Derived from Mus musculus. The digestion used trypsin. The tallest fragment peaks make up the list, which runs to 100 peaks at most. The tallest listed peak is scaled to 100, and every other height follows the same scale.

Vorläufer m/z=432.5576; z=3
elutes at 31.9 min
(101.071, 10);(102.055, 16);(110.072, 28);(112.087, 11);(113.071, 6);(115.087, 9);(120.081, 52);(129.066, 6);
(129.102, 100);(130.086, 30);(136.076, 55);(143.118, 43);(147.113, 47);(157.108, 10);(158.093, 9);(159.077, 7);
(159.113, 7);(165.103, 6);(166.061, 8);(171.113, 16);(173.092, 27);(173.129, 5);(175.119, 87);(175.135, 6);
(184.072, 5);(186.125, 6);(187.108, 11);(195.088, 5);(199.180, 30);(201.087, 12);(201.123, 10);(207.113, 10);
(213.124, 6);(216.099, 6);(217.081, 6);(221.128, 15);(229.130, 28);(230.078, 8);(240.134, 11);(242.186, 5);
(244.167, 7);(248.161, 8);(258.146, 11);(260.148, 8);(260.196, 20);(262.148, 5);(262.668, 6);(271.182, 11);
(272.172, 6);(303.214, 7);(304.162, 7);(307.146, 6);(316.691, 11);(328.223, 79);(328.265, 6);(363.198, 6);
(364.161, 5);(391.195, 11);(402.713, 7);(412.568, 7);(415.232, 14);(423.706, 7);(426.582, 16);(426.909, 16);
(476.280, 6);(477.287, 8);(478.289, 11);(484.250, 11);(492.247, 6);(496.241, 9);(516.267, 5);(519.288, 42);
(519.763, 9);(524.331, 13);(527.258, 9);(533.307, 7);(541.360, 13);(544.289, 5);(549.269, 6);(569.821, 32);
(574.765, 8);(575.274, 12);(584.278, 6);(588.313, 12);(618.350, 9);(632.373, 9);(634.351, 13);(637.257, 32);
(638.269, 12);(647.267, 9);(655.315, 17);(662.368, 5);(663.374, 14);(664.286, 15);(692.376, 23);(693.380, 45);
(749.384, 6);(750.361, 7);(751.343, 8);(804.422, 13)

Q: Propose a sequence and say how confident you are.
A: KEAYGDLSERK
Estimated confidence: high
Other candidates: n/a

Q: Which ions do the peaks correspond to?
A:
| m/z | ion |
|---|---|
| 102.055 | imm E |
| 112.087 | imm R-NH3 |
| 129.102 | y1-H2O |
| 130.086 | y1-NH3 |
| 136.076 | imm Y |
| 147.113 | y1 |
| 240.134 | b2-H2O |
| 258.146 | b2 |
| 260.148 | y4 2+ |
| 303.214 | y2 |
| 316.691 | y5 2+ |
| 402.713 | y7 2+ |
| 415.232 | y3-NH3 |
| 423.706 | b8-H2O 2+ |
| 484.250 | y8 2+ |
| 492.247 | b4 |
| 519.288 | y4 |
| 519.763 | y9 2+ |
| 549.269 | b5 |
| 575.274 | b10 2+ |
| 584.278 | y10 2+ |
| 632.373 | y5 |
| 647.267 | b6-NH3 |
| 664.286 | b6 |
| 804.422 | y7 |

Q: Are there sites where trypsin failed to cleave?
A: Yes; the enzyme missed 2, after K1 and R10.